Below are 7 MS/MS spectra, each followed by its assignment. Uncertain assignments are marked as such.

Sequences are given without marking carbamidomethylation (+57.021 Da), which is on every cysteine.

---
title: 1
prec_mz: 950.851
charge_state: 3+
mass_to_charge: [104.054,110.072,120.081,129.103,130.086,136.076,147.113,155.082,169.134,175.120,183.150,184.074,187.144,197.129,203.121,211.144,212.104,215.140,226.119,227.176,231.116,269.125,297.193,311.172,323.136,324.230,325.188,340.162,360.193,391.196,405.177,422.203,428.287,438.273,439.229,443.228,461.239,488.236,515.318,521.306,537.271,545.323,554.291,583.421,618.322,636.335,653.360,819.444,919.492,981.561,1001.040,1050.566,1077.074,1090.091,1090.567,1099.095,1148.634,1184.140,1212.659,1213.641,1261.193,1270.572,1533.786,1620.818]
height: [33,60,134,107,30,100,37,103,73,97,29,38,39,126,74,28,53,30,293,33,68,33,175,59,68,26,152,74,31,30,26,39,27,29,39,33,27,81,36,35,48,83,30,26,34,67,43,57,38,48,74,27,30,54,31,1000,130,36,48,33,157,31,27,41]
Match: LTNPGAVPVYTVSGPSTARPLPEWLAR with an M+1 precursor, probability 0.90
Calculated monoisotopic mass: 2848.5236 Da
Cleavages seen: 12 of 26
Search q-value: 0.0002
Protein match: WD repeat protein (NCU03961, Q7RZA7)
Organism: Neurospora crassa
Residues the ladder does not order: L1-T2, P4-G5, T11-V12, S13-R19, P20-E23, W24-A26
Annotation:
  136.076 Imm-Y
  155.082 int PG
  175.120 y1+
  183.150 int PL-CO
  187.144 a2+
  197.129 b2-H2O+
  211.144 int PL
  212.104 int NP
  215.140 b2+
  226.119 int PGA
  269.125 int NPG
  311.172 b3-H2O+
  325.188 int PGAV
  340.162 int NPGA
  360.193 int PVY
  461.239 int PVYT
  521.306 int PGAVPV
  537.271 b6-NH3+
  545.323 y4+
  554.291 b6+
  636.335 b7-NH3+
  653.360 b7+
  819.444 y15++
  919.492 y17++
  981.561 y8+
  1001.040 y18++
  1050.566 y19++
  1090.091 y20-H2O++
  1090.567 y20-NH3++
  1099.095 y20++
  1148.634 y21++
  1184.140 y22++
  1212.659 b12+
  1261.193 y24++
  1620.818 y15-NH3+

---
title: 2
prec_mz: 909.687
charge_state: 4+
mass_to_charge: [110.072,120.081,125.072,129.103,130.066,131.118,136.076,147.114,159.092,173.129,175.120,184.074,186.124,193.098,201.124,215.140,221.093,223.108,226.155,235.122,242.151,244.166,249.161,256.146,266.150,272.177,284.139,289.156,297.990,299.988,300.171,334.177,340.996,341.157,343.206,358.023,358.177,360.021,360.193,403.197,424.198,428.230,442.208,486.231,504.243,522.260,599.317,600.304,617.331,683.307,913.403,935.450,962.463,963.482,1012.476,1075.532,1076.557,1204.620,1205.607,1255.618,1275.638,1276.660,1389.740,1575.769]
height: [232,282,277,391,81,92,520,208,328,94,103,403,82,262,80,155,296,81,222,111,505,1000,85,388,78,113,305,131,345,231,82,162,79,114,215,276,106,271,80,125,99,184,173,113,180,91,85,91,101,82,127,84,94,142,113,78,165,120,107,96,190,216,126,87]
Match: GYLTSLPWGTPDAVYHGPTSFMPHTEDVYAVPK with an M+2 precursor, probability 0.60 or none of these, probability 0.40
Annotation:
  110.072 Imm-H
  120.081 Imm-F
  129.103 y1-H2O+
  136.076 Imm-Y
  147.114 y1+
  159.092 Imm-W
  193.098 a2+
  221.093 b2+
  226.155 y2-H2O+
  244.166 y2+
  334.177 b3+
  442.208 int PWGT
  504.243 b5-H2O+
  522.260 b5+
  617.331 b6-H2O+
  1076.557 b10+
  1255.618 y11+

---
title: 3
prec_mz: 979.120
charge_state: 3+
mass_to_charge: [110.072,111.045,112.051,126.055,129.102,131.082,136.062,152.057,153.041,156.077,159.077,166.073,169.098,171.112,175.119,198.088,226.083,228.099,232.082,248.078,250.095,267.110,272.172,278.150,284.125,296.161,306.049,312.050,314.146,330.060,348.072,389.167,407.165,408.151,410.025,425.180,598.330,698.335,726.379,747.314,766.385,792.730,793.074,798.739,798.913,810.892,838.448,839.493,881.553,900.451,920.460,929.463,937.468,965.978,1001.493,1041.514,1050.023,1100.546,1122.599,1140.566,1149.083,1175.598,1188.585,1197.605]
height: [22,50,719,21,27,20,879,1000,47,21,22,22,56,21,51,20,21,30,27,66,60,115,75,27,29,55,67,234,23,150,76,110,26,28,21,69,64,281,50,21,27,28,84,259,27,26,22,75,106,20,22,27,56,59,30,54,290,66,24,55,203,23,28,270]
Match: GTSS(ph)QPPTPAGPRPPSHSNTSSQPTQPR with an M+1 precursor, probability 0.50 or GTS(ph)SQPPTPAGPRPPSHSNTSSQPTQPR with an M+1 precursor, probability 0.45
Positional isomers that this scan does not fully resolve.
Protein match: Transcription initiation factor TFIID subunit 7 (NCU03095, Q7SCZ2)
Organism: Neurospora crassa
Annotation under the best match:
  110.072 Imm-H
  131.082 a2+
  159.077 b2+
  175.119 y1+
  228.099 b3-H2O+
  272.172 y2+
  278.150 int PPT-H2O
  296.161 int PPT
  598.330 y5+
  810.892 y15++
  900.451 y8+
  937.468 y17++
  965.978 y18++
  1001.493 y9+
  1041.514 y20-NH3++
  1050.023 y20++
  1100.546 y21++
  1140.566 y22-NH3++
  1149.083 y22++
  1188.585 y23-H2O++
  1197.605 y23++

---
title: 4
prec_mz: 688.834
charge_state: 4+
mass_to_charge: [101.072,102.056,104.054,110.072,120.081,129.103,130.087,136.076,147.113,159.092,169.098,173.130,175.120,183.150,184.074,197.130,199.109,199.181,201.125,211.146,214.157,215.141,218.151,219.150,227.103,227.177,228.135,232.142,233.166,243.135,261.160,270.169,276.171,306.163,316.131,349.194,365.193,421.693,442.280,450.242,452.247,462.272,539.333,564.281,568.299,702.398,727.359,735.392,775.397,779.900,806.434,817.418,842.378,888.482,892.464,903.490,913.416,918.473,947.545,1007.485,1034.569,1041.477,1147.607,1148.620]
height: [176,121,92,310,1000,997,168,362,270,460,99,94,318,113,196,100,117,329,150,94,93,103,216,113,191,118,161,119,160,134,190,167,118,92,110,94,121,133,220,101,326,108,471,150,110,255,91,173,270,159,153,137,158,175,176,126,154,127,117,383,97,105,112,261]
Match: LNHTFNDAQIEWFKN(deam)GSALNTMAK with an M+1 precursor, probability 0.90
Calculated monoisotopic mass: 2750.3122 Da
Cleavages seen: 14 of 23
Protein match: Aconitate hydratase, mitochondrial (tca-3, Q7S4W0)
Organism: Neurospora crassa
Residues the ladder does not order: L1-N2, T4-N6, I10-F13, G16-L19
Annotation:
  101.072 Imm-Q
  102.056 Imm-E
  104.054 Imm-M
  110.072 Imm-H
  120.081 Imm-F
  129.103 y1-H2O+
  130.087 y1-NH3+
  147.113 y1+
  159.092 Imm-W
  201.125 y2-NH3+
  218.151 y2+
  228.135 b2+
  349.194 y3+
  365.193 b3+
  421.693 b7++
  450.242 y4+
  564.281 y5+
  568.299 y11++
  727.359 b6+
  817.418 y8-H2O+
  842.378 b7+
  892.464 y9+
  913.416 b8+
  1007.485 y10+
  1041.477 b9+

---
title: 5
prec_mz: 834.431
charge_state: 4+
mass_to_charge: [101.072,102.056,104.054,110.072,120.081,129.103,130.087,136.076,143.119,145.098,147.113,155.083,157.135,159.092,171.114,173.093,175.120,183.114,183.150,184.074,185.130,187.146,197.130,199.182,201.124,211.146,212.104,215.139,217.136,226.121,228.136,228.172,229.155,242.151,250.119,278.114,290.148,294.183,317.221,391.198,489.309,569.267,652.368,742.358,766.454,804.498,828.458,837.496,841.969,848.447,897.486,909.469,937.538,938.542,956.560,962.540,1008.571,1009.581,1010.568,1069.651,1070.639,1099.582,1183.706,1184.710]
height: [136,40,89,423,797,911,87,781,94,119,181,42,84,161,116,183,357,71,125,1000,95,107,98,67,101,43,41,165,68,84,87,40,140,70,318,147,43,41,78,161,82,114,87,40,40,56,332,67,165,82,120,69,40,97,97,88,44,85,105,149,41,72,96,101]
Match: NYLLNKDEFDSAIQYAEHILKPIKAEDR with an M+1 precursor, probability 0.60 or NYLLN(deam)KDEFDSAIQYAEHILKPIKAEDR, probability 0.25 or NYLLNKDEFDSAIQ(deam)YAEHILKPIKAEDR, probability 0.05
The 1 Da shift has two readings: isotope or deamidation.
Protein match: Small ribosomal subunit protein uS15m (mrps28, Q1K5G1)
Organism: Neurospora crassa
Annotation under the best match:
  101.072 Imm-Q
  102.056 Imm-E
  110.072 Imm-H
  120.081 Imm-F
  136.076 Imm-Y
  157.135 int AI-CO
  175.120 y1+
  183.150 int PI-CO
  185.130 int AI
  211.146 int PI
  228.136 int LN
  242.151 int IQ
  250.119 a2+
  278.114 b2+
  290.148 y2+
  391.198 b3+
  828.458 y7+
  841.969 y14++
  897.486 y15-NH3++
  938.542 y8-H2O+
  956.560 y8+
  962.540 y16++
  1069.651 y9+

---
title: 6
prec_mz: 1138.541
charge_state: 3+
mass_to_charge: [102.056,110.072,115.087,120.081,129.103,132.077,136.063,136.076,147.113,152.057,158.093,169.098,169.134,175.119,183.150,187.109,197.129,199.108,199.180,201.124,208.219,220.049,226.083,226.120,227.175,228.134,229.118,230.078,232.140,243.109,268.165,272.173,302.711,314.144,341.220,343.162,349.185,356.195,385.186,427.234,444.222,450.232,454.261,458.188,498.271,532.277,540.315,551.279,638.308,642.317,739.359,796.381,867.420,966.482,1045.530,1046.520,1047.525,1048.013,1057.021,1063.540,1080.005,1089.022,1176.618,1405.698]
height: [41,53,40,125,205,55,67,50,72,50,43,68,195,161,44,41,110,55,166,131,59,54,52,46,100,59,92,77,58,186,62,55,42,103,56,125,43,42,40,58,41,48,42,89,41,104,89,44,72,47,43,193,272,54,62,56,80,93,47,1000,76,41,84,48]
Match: IINQAAEAEVKSDS(ph)EIDINDIPVAGTSTTSSR with an M+2 precursor, probability 0.40 or IINQAAEAEVKS(ph)DSEIDINDIPVAGTSTTSSR with an M+2 precursor, probability 0.40 or none of these, probability 0.20
Positional isomers that this scan does not fully resolve.
Protein match: Endonuclease III homolog (NTH1, Q1K6M7)
Organism: Neurospora crassa
Annotation under the best match:
  102.056 Imm-E
  158.093 y1-NH3+
  169.134 int PV-CO
  175.119 y1+
  197.129 int PV
  199.180 a2+
  201.124 int EV-CO
  227.175 b2+
  228.134 int IN
  229.118 int EV
  230.078 int ND
  243.109 int NQ
  268.165 int PVA
  314.144 int NQA
  341.220 b3+
  343.162 int DIN
  349.185 y3+
  356.195 int INQ
  385.186 int NQAA
  427.234 int INQA
  450.232 y4+
  458.188 int DIND
  532.277 y11++
  540.315 b5+
  551.279 y5+
  638.308 y6+
  739.359 y7+
  796.381 y8+
  867.420 y9+
  966.482 y10+
  1045.530 y11-H2O+
  1046.520 y11-NH3+
  1047.525 y11-NH3+ isotope
  1063.540 y11+
  1176.618 y12+
  1405.698 y14+

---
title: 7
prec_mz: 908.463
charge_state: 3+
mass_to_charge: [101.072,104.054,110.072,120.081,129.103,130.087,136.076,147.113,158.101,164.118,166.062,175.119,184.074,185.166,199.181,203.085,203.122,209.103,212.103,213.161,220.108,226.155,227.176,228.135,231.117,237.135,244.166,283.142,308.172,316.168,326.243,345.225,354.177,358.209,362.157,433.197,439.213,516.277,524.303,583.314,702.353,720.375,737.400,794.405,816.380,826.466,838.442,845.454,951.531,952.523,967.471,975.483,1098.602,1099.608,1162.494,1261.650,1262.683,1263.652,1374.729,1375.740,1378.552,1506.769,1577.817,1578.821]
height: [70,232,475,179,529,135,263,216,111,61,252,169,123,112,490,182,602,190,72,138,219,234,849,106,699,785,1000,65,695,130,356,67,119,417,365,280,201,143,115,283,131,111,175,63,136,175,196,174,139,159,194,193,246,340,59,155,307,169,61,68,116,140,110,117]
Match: MVMAIGGNGIDMDKVQVHPTGLVDPK with an M+1 precursor, probability 0.45 or MVMAIGGN(deam)GIDMDKVQVHPTGLVDPK, probability 0.10 or none of these, probability 0.45
The 1 Da shift has two readings: isotope or deamidation.
Annotation under the best match:
  101.072 Imm-Q
  104.054 Imm-M
  110.072 Imm-H
  129.103 y1-H2O+
  130.087 y1-NH3+
  147.113 y1+
  203.122 a2+
  226.155 y2-H2O+
  228.135 int IGG
  231.117 b2+
  244.166 y2+
  316.168 int MAI
  362.157 b3+
  433.197 b4+
  826.466 y8+

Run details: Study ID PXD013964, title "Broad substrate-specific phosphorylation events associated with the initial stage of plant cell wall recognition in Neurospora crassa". Organism of origin: Neurospora crassa. Proteins were cut into peptides with trypsin. Instrument used: Q Exactive.